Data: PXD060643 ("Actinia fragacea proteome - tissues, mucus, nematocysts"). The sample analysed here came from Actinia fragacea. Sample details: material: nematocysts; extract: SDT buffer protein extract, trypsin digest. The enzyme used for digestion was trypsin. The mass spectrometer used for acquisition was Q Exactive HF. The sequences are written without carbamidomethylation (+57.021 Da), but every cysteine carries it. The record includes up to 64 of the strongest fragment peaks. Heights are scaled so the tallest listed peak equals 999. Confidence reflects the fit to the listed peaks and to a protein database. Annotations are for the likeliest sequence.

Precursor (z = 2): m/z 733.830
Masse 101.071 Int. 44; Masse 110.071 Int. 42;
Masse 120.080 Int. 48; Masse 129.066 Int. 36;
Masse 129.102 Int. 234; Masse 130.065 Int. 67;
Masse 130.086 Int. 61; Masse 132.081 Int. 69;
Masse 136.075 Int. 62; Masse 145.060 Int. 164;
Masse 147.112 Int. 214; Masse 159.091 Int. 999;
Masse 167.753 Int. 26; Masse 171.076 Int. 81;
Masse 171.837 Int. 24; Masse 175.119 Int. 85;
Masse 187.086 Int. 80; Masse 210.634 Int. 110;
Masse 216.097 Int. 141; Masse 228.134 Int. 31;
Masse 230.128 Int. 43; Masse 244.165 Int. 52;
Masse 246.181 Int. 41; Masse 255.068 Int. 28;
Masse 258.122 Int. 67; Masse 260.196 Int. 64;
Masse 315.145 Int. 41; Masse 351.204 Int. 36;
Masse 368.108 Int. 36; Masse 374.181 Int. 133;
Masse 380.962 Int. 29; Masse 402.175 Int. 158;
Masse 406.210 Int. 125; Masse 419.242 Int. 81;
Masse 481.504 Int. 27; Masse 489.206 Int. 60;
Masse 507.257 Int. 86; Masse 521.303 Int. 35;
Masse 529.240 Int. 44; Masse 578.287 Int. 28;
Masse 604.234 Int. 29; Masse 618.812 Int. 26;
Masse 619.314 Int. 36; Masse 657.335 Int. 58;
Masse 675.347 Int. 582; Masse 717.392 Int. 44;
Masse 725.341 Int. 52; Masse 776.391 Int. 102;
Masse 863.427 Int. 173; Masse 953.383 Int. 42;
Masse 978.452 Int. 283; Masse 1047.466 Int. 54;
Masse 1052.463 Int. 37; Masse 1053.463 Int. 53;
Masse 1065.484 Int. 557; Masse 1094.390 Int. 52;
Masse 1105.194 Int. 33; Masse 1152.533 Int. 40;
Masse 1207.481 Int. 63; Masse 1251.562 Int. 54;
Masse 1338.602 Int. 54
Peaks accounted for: int. GA-CO at 101.071, int. GA at 129.066, y1-H2O+ at 129.102, y1-NH3+ at 130.086, b2+ at 145.060, y1+ at 147.112, Imm-W at 159.091, b3+ at 216.097, int. AW-CO at 230.128, y2+ at 246.181, int. AW at 258.122, int. GAW at 315.145, a4+ at 374.181, b4+ at 402.175, y3+ at 406.210, b5+ at 489.206, y4+ at 507.257, int. PATCV at 529.240, b6+ at 604.234, y6-H2O+ at 657.335, y6+ at 675.347, y7+ at 776.391, y8+ at 863.427, y9+ at 978.452, y10-H2O+ at 1047.466, y10+ at 1065.484, y11+ at 1251.562
Match: SGAWSN[+0.9840]STPATCVK
Assignment confidence: 99%
Molecular formula: C61H95N17O23S; Monoisotopic mass: 1465.6507 Da; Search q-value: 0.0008